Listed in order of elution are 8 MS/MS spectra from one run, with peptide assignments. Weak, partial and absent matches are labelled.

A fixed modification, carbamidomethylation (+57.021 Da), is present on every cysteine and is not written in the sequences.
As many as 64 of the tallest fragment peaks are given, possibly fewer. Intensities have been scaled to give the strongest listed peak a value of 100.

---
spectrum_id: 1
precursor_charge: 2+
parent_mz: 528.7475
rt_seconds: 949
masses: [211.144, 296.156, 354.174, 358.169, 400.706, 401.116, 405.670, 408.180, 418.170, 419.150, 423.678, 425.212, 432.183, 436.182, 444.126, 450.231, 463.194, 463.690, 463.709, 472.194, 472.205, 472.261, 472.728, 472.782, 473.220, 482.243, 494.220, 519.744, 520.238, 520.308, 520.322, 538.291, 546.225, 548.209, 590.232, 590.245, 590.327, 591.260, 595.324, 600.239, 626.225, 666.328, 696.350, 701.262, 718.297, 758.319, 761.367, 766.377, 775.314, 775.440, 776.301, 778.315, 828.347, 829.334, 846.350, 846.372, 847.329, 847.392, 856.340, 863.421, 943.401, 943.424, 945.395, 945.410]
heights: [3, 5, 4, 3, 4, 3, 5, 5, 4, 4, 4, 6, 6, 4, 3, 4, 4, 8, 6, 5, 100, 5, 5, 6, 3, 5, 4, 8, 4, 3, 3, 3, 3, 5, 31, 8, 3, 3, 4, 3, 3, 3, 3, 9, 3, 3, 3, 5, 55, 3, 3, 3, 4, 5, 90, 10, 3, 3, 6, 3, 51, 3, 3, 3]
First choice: LPAGQATY(ph)R, probability 99%
Mods: phosphorylation on Y8; Molecular formula: C43H70N13O16P; Intensity explained: 67%; Species: Homo sapiens
Labelled peaks:
| m/z | ion |
|---|---|
| 472.205 | y8²⁺ |
| 846.350 | y7 |
| 775.314 | y6 |
| 943.401 | y8 |
| 590.232 | y4 |
| 701.262 | y5-NH3 |
| 463.690 | y8-NH3²⁺ |
| 519.744 | parent-H2O²⁺ |
| 425.212 | internal PAGQA |
| 423.678 | y7²⁺ |
| 463.194 | y8-H2O²⁺ |
| 520.238 | parent-NH3²⁺ |
| 354.174 | internal PAGQ |
| 450.231 | b5-NH3 |
| 211.144 | b2 |
| 718.297 | y5 |
| 358.169 | internal GQAT |

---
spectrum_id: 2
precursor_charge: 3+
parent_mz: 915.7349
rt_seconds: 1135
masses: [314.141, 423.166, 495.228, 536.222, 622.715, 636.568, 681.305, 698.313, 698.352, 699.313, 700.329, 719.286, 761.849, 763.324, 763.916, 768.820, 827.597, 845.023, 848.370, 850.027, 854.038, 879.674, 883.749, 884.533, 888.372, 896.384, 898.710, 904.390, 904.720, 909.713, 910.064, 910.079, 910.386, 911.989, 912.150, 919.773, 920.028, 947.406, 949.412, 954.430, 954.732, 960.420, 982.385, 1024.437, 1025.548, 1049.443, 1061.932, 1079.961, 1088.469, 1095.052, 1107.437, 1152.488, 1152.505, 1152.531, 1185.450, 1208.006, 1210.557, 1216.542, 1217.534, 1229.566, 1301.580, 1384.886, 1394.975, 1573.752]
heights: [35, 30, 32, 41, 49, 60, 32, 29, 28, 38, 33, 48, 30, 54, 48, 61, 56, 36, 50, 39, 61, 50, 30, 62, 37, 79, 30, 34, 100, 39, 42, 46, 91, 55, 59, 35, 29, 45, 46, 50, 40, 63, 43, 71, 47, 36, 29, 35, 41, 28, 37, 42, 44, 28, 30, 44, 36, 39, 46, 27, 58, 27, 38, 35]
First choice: GQQQQQQQQGAVGHGY(ph)YMAGGTSQK, probability 50%; GQQQQQQQQGAVGHGYY(ph)MAGGTSQK, probability 35%
Species: Homo sapiens
Labelled peaks (best match):
| m/z | ion |
|---|---|
| 896.384 | y17²⁺ |
| 1024.437 | y19²⁺ |
| 960.420 | y18²⁺ |
| 854.038 | y23³⁺ |
| 954.430 | b8 |
| 1152.505 | y21²⁺ |
| 1208.006 | y22-NH3²⁺ |
| 910.064 | parent-NH3³⁺ |
| 1088.469 | y20²⁺ |
| 909.713 | parent-H2O³⁺ |
| 1216.542 | y22²⁺ |
| 1049.443 | b18²⁺ |
| 1210.557 | b11 |
| 314.141 | b3 |
| 1079.961 | y20-NH3²⁺ |
| 681.305 | b6-NH3 |
| 1185.450 | y10 |
| 698.313 | b6 |

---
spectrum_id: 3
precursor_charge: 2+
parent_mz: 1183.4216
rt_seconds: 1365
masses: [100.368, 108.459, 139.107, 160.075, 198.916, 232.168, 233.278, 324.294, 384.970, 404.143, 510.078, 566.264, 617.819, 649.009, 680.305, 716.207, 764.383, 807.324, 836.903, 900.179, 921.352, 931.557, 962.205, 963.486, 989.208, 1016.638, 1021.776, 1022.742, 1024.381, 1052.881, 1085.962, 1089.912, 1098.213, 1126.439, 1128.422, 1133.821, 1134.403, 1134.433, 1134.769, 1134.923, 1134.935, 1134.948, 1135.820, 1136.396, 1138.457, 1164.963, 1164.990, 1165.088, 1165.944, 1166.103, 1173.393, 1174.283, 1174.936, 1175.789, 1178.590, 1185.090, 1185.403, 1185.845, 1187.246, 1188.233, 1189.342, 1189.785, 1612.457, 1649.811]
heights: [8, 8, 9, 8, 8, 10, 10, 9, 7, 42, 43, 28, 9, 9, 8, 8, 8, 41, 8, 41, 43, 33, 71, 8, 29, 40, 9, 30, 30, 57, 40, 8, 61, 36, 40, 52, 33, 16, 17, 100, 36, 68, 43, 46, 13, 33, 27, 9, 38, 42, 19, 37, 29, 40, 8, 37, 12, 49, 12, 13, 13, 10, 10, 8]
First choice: NM(ox)GGPY(ph)GGGNY(ph)GPGGSGGSGGYGGR, probability 15%; NM(ox)GGPYGGGNY(ph)GPGGSGGS(ph)GGYGGR, probability 10%; NM(ox)GGPY(ph)GGGNYGPGGSGGS(ph)GGYGGR, probability 10%; NM(ox)GGPYGGGNYGPGGS(ph)GGS(ph)GGYGGR, probability 5%; other, probability 60%
Labelled peaks (best match):
| m/z | ion |
|---|---|
| 1052.881 | y23²⁺ |
| 1134.935 | parent-H3PO4²⁺ iso1 |
| 1024.381 | y22²⁺ |
| 566.264 | y6 |
| 1134.433 | parent-H3PO4²⁺ |
| 716.207 | b6 |

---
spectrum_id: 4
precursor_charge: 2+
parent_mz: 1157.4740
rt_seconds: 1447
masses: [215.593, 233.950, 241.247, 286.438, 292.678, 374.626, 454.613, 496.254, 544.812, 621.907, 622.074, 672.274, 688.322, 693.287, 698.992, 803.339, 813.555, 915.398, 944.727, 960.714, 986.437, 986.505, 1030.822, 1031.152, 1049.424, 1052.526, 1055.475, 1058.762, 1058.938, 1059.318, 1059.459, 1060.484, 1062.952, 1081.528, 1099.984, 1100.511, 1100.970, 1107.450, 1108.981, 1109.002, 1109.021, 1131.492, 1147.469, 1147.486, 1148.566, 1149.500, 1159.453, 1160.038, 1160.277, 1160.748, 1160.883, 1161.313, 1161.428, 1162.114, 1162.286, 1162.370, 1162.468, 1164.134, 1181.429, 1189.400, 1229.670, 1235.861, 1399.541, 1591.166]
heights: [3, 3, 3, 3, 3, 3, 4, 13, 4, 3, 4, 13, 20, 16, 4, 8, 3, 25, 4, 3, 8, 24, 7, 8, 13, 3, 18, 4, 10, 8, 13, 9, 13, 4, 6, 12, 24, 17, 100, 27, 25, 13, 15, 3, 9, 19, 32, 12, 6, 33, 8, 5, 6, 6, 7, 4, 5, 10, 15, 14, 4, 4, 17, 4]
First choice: KAEDIENDALS(ph)PEEQEECK, probability 60%; other, probability 40%
Labelled peaks:
| m/z | ion |
|---|---|
| 915.398 | b8 |
| 1399.541 | y11 |
| 693.287 | y5 |
| 986.437 | b9 |
| 1081.528 | b10-H2O |

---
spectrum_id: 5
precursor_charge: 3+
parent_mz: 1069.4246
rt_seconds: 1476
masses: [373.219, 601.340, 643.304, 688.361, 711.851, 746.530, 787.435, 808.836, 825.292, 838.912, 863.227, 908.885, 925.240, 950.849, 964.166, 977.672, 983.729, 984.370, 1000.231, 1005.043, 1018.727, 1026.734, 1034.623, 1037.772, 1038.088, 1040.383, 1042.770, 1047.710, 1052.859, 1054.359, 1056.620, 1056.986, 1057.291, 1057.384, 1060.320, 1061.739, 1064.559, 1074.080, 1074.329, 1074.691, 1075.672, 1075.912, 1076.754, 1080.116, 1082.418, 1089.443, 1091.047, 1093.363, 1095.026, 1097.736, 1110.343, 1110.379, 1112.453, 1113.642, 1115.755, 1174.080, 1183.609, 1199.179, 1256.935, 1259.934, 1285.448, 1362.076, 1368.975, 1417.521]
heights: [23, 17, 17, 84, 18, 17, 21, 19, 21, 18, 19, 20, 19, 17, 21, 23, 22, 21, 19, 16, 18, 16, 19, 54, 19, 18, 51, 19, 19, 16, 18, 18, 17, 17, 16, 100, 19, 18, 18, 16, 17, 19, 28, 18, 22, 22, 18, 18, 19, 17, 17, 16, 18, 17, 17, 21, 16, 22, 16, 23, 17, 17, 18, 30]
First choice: unidentified

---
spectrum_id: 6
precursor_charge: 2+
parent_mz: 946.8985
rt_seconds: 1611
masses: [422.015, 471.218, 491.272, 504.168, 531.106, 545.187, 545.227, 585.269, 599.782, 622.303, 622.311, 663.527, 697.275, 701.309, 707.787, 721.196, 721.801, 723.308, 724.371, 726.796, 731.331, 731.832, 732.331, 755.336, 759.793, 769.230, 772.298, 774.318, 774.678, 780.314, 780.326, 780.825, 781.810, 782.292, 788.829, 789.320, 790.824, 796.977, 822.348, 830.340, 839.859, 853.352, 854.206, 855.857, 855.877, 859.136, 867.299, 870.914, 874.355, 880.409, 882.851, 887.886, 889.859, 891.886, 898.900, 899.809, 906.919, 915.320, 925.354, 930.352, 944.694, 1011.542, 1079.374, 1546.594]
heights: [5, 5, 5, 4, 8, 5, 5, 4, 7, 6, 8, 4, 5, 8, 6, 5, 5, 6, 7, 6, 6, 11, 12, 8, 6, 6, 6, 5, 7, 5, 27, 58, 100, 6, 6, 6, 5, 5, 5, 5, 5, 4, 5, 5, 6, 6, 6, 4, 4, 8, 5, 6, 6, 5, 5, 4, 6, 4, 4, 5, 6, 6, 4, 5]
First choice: LAEQAERY(ph)DDMAAAMK, probability 60%; other, probability 40%
Labelled peaks:
| m/z | ion |
|---|---|
| 781.810 | y13-NH3²⁺ |
| 622.303 | y6 |
| 491.272 | y5 |

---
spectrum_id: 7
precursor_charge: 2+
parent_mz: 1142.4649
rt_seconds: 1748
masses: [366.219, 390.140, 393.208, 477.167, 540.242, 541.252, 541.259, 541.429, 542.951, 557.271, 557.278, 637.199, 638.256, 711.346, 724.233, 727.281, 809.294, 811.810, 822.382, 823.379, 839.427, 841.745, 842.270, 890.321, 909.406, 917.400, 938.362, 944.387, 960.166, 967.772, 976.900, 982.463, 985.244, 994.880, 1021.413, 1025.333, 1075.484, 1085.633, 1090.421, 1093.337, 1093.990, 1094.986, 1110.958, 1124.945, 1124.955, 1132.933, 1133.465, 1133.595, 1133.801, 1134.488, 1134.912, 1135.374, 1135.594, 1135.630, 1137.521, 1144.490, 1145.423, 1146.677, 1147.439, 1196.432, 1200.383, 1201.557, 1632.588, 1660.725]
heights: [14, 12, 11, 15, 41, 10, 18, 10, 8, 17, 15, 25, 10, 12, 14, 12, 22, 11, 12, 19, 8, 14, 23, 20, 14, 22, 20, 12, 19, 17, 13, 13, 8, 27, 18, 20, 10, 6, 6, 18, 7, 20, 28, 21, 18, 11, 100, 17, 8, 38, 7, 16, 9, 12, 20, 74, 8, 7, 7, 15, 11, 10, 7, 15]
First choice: QPAIM(ox)PGQSYGLEDGSCSY(ph)K, probability 85%; other, probability 15%
Mods: oxidation on M5 and phosphorylation on Y19; Molecular formula: C93H143N24O37PS2; Intensity explained: 26%; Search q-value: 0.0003; Species: Homo sapiens
Labelled peaks:
| m/z | ion |
|---|---|
| 1133.465 | parent-H2O²⁺ |
| 540.242 | b5-NH3 |
| 637.199 | y4 |
| 1025.333 | y8 |
| 477.167 | y3 |
| 557.278 | b5 |
| 909.406 | b9-NH3 |
| 724.233 | y5 |
| 390.140 | y2 |
| 711.346 | b7 |
| 822.382 | b8-NH3 |
| 393.208 | b4-NH3 |

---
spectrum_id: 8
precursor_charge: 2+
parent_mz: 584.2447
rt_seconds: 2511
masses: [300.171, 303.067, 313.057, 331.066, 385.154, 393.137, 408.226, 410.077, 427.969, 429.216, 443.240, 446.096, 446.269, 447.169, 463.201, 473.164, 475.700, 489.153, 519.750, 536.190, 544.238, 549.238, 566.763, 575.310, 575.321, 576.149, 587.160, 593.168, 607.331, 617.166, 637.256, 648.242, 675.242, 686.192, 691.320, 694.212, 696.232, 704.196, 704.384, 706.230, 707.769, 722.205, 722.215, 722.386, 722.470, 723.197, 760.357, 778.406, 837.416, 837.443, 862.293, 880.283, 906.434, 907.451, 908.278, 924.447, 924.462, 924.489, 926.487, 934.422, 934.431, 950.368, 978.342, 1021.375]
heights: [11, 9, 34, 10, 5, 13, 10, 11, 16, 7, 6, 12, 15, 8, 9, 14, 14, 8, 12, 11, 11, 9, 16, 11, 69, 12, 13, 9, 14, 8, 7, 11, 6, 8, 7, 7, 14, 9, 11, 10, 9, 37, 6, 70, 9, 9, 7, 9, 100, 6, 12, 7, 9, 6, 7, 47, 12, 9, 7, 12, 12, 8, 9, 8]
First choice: Y(ph)SDFEWLK, probability 99%
Mods: phosphorylation on Y1; Molecular formula: C53H71N10O18P; Intensity explained: 52%; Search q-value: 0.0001; Species: Homo sapiens
Labelled peaks:
| m/z | ion |
|---|---|
| 837.416 | y6 |
| 722.386 | y5 |
| 575.321 | y4 |
| 924.447 | y7 |
| 722.205 | b5 |
| 313.057 | b2-H2O |
| 446.269 | y3 |
| 446.096 | b3 |
| 300.171 | internal WL |
| 704.384 | y5-H2O |
| 331.066 | b2 |
| 463.201 | internal FEW |
| 906.434 | y7-H2O |
| 704.196 | b5-H2O |
| 593.168 | b4 |
| 1021.375 | b7 |
| 429.216 | internal EWL |
| 694.212 | a5 |
| 908.278 | b6 |

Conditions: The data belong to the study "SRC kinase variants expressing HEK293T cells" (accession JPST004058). Source organism: Homo sapiens. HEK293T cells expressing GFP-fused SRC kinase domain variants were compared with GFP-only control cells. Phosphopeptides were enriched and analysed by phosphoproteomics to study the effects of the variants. Recorded for this sample: strain: HEK293T; material: cell lysate; extract: TiO2 phosphopeptide enrichment. The digest was prepared with trypsin.